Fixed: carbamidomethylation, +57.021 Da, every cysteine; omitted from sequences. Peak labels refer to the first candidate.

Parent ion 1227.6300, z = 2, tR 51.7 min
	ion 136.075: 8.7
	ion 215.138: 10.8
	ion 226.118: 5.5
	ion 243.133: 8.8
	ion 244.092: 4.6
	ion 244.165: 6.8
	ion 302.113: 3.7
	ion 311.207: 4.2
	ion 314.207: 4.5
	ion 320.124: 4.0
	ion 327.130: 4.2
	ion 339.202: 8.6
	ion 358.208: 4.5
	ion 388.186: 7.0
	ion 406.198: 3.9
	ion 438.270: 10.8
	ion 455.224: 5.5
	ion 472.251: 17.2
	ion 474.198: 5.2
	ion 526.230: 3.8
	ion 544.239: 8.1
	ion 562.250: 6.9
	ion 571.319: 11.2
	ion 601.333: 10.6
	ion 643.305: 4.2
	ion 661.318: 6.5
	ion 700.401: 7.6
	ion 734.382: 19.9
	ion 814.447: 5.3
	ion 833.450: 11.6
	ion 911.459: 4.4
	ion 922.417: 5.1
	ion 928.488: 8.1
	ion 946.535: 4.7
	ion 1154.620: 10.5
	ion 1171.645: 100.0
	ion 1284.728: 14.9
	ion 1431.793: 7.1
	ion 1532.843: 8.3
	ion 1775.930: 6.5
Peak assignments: y2 at 244.17; y3 at 358.21; y4 at 472.25; y5 at 571.32; y6 at 734.38; y7 at 833.45; y8 at 946.54; y11 at 1171.65; y12 at 1284.73; y13 at 1431.79; y14 at 1532.84; y16 at 1775.93; b2 at 243.13; b3 at 406.20; b8 at 922.42; y4-17 at 455.22; y11-17 at 1154.62; b3-18 at 388.19; b5-18 at 562.25; b6-18 at 661.32; a2 at 215.14; internal PGA at 226.12; internal NE at 244.09; internal IPGA at 339.20; internal PGAIV at 438.27; internal PGAIVY at 601.33; imm(Y) at 136.08
What it could be:
  EIYSSVNETFIPGAIVYVNNPK | high
Precursor mass error: -1.0 ppm
Share of listed intensity explained: 83%
Backbone bonds with an ion: 14 of 21
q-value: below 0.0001
Residues the ladder does not order: E1-I2, S4-V6, N7-E8, P12-A14, P21-K22

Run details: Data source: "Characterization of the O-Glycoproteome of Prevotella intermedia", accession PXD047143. Sample species: Prevotella intermedia ATCC 25611 = DSM 20706. Sample details: strain: ATCC 25611. Proteins were cut into peptides with trypsin. What were the spectra measured on? Orbitrap Fusion Lumos.